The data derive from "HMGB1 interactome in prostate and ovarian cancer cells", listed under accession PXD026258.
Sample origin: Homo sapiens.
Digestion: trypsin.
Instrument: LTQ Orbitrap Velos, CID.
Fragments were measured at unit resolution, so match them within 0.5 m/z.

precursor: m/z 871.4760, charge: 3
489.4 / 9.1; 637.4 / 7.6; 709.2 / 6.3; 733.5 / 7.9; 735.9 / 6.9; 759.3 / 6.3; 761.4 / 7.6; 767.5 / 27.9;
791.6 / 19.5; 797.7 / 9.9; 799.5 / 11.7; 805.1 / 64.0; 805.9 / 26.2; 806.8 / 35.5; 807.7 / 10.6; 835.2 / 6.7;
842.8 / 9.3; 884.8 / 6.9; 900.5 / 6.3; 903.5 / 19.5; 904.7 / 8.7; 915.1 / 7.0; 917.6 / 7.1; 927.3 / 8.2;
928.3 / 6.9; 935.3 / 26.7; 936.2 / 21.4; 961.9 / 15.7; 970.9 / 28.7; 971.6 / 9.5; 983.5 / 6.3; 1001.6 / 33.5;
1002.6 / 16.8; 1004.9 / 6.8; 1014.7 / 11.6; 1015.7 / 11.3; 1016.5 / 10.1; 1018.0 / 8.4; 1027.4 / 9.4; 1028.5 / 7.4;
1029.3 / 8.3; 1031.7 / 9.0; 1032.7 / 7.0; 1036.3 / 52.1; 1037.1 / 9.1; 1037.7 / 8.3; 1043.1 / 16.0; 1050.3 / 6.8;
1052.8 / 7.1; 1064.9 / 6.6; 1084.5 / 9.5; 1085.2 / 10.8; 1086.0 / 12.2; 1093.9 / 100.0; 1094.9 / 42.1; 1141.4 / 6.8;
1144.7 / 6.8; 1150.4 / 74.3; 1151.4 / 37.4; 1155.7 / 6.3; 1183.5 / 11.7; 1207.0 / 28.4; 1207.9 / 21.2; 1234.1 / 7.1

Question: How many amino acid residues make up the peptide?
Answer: The peptide is 24 residues long.

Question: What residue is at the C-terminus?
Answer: Lysine [K].

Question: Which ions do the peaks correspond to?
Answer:
y4 489.4
y6 +ED 733.5
y8 +GI 903.5
y9 +Q 1031.7
y10 +L 1144.7
y15(2+) 806.8
y16(2+) +R 884.8
y17(2+) +T 935.3
y18(2+) +A 970.9
y19(2+) +M 1036.3
y20(2+) +D 1093.9
y21(2+) +L 1150.4
y22(2+) +L 1207.0
y22(3+) 805.1
b9 1001.6
b15(2+) 791.6
b22(2+) 1183.5
b9-H2O 983.5
y8 13C 904.7
b9 13C 1002.6
y9 13C 1032.7

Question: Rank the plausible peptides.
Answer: SILLDMATRPAGQNLQGIEDKITK, secure

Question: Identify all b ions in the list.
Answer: b9, b15 and b22.